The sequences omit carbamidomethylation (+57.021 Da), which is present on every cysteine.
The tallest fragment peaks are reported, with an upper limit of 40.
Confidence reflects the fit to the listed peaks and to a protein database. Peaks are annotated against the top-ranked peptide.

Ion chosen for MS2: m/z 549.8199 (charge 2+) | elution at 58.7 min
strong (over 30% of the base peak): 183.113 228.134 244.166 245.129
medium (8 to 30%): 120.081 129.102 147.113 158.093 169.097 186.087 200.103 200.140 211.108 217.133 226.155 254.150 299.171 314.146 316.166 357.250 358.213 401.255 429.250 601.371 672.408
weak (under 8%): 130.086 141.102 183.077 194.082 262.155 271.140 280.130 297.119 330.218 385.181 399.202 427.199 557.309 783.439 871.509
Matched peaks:
- y1, 147.11
- y2, 244.17
- y3, 357.25
- y5, 601.37
- y6, 672.41
- y8, 871.51
- b2, 228.13
- b3, 299.17
- y1-H2O, 129.10
- y1-NH3, 130.09
- y2-H2O, 226.16
- y7-NH3, 783.44
- b2-NH3, 211.11
- a2, 200.14
- internal AP-CO, 141.10
- internal NA-CO, 158.09
- internal AP, 169.10
- internal NA, 186.09
- internal AQ, 200.10
- internal PF-CO, 217.13
- internal PF, 245.13
- internal AQA, 271.14
- internal NAQ, 314.15
- internal APF, 316.17
- internal PFL, 358.21
- internal NAQA, 385.18
- internal APFL, 429.25
- immonium F, 120.08
Candidate peptides:
#1 LNAQAPFLPK, probability 0.99
Mods: none | Elemental formula: C52H83N13O13 | Calculated monoisotopic mass: 1097.6233 Da | Precursor mass error: +1.7 ppm | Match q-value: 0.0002 | Neutral mass: 1097.625 Da | Order taken from the database: L1-N2, P6-F7

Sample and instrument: Proteins were subjected to digestion with trypsin. Which instrument? Q Exactive.